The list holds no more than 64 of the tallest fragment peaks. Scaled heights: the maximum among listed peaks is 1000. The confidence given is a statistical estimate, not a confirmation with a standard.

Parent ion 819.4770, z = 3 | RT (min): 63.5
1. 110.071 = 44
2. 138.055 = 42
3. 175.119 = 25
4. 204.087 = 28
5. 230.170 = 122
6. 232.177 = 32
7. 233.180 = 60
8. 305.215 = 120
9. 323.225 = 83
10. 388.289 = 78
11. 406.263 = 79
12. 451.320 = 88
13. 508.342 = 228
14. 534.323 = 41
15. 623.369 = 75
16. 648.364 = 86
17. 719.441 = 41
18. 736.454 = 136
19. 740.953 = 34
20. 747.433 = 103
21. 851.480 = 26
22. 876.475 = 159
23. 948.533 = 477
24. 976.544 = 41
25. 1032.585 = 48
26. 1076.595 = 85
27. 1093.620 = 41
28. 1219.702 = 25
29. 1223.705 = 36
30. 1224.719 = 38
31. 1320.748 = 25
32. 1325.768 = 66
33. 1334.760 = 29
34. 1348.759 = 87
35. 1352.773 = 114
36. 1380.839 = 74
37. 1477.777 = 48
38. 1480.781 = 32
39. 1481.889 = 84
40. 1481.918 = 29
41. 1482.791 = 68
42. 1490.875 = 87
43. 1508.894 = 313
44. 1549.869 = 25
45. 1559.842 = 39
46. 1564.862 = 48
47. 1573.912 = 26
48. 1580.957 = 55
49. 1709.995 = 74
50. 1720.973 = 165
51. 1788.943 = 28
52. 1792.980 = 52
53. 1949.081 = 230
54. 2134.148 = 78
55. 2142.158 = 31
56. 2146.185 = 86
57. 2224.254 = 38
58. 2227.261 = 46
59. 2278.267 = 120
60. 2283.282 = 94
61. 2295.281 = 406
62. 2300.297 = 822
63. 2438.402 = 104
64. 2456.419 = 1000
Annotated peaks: 451.320 [y1 +K[+304.2071]]; 508.342 [y2 +G]; 623.369 [y3 +D]; 736.454 [y4 +I]; 851.480 [y5 +D]; 948.533 [y6 +P]; 1380.839 [y7 +K[+304.2071]]; 1481.889 [y8 +T]; 1580.957 [y9 +V]; 1709.995 [y10 +E]; 406.263 [b1 +[+304.2071]-T]; 534.323 [b2 +Q]; 648.364 [b3 +N]; 747.433 [b4 +V]; 876.475 [b5 +E]; 1076.595 [b7 +VT]; 1508.894 [b8 +K[+304.2071]]; 1720.973 [b10 +PD]; 1949.081 [b12 +ID]; 1490.875 [b8-H2O]; 719.441 [a4]; 2456.419 [precursor]; 305.215 [whole tag]
Rank 1: [+304.2071]-TQNVEVTK[+304.2071]PDIDGK[+304.2071] 99%
PTMs: a TMTpro tag on the N-terminus, a TMTpro tag on K8 and a TMTpro tag on K14 | Formula: C89[13C]21H185N21[15N]6O34 | Error: -0.5 ppm | Share of listed intensity explained: 54% | Bond coverage: 13 of 13 | Protein match: CD2-associated protein (Cd2ap, F1LRS8) | Residues: 254-267 | Species: Rattus norvegicus | Neutral mass: 2455.409 Da | Order taken from the database: none

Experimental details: The material is from Rattus norvegicus. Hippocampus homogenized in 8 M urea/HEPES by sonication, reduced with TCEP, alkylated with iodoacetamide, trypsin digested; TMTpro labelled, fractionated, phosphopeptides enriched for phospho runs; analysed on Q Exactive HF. The sample: material: hippocampus; time: young adult (8 weeks old at start); tmt mix: ethanol gavage and water gavage rats; fraction: 1. Enzyme used for proteolysis: trypsin. Mass spectrometer: Q Exactive HF.